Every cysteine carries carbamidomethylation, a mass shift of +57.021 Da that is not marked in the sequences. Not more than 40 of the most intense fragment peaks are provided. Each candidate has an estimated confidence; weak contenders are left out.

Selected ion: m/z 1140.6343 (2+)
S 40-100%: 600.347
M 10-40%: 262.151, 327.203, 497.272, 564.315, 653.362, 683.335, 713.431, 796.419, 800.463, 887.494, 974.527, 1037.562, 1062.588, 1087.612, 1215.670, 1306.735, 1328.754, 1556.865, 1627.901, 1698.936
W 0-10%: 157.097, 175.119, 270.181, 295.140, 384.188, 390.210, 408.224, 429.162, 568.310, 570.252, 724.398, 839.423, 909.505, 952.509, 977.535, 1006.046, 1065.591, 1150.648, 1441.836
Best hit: (+43.01)-LLGPSAAADILQLSSSLPLQSR
ID confidence: 99%
Chemical formula: C99H170N28O33 | Calculated mass: 2279.2485 Da | Precursor error: +2.4 ppm | Matched intensity: 81% | Bond coverage: 18 of 21 | Protein: E3 ubiquitin-protein ligase HUWE1 (HUWE1, Q7Z6Z7) | Position in protein: 2580-2601 | Protein's organism: Homo sapiens | Measured neutral mass: 2279.254 Da
Interpreted peaks: b1 (157.097) | y1 (175.119) | y2 (262.151) | b2 (270.181) | b3 (327.203) | y3 (390.210) | b6-H2O (564.315) | y5 (600.347) | b7 (653.362) | y6 (713.431) | b8 (724.398) | y7 (800.463) | b9 (839.423) | y8 (887.494) | b10 (952.509) | y9 (974.527) | y19++ (977.535) | y20++ (1006.046) | y21++ (1062.588) | b11 (1065.591) | y10 (1087.612) | y11 (1215.670) | b13 (1306.735) | y12 (1328.754) | y13 (1441.836) | y14 (1556.865) | y15 (1627.901) | y16 (1698.936)

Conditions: The sample was taken from Homo sapiens. Recorded for this sample: material: cells; strain: 143B.TK- and its rho0 derivative (mixed); method: SILAC labelling, Q Exactive; silac mix: rho0 cells versus parental 143B.TK- cells. The protein sample was treated with trypsin for digestion. Fragment ions were generated by HCD.